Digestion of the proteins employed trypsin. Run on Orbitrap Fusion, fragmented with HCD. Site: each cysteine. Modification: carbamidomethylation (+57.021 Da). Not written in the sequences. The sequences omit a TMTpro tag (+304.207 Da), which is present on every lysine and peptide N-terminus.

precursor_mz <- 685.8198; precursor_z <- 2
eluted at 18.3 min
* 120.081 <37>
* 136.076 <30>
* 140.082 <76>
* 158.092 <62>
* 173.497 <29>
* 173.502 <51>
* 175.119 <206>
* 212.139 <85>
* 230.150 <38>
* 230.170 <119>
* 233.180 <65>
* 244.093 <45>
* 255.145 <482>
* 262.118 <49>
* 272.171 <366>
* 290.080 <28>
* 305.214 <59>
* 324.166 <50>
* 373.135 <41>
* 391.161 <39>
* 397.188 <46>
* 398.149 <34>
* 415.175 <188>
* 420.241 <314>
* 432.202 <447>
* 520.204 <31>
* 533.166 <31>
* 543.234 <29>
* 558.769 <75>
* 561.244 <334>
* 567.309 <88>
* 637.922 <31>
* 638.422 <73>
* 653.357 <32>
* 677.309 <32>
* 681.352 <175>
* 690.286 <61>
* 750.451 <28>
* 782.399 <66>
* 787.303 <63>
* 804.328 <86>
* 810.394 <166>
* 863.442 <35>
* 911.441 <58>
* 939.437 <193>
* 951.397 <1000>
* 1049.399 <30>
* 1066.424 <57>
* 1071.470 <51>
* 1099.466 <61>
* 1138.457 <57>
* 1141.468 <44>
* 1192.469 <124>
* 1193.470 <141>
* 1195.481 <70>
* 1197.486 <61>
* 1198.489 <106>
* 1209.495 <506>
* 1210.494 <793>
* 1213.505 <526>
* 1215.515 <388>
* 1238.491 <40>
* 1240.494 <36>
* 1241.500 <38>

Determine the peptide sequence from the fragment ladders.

The neutral mass of the precursor (m/z 685.8198, 2+) is 1369.625 Da.

y-ion series, C-terminus onward, starting at 19.018 (water plus a proton):
y1 175.119: +156.101 = R
y2 272.171: +97.052 = P
y3 432.202: +160.031 = C(+57.02)
y4 561.244: +129.042 = E
y5 690.286: +129.042 = E
y6 804.328: +114.042 = N
y7 951.397: +147.069 = F
Difference between MH+ and the last y ion: 419.24 = D with the terminal +304.21

b ions, from the N-terminus, starting at a proton (1.007):
b1 420.241: +419.234 = D with the terminal +304.21
b2 567.309: +147.068 = F
b3 681.352: +114.043 = N
b4 810.394: +129.042 = E
b5 939.437: +129.043 = E
b6 1099.466: +160.029 = C(+57.02)
End of the b ladder to MH+ - H2O: 253.16 = a gap consistent with P + R

The spectrum is assigned to DFNEECPR, calculated mass 1369.626 Da.

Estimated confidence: 99%
Explained peaks: imm. F = 120.081; y1-17 = 158.092; y1 = 175.119; internal NE = 244.093; y2-17 = 255.145; internal FN = 262.118; y2 = 272.171; internal EC = 290.080; intact tag = 305.214; internal NEE = 373.135; internal FNE = 391.161; y3-17 = 415.175; b1 = 420.241; y3 = 432.202; internal FNEE = 520.204; internal NEEC = 533.166; y4-18 = 543.234; y4 = 561.244; b2 = 567.309; a3 = 653.357; precursor-17^2 = 677.309; b3 = 681.352; y5 = 690.286; a4 = 782.399; y6-17 = 787.303; y6 = 804.328; b4 = 810.394; a5 = 911.441; b5 = 939.437; y7 = 951.397; a6 = 1071.470; b6 = 1099.466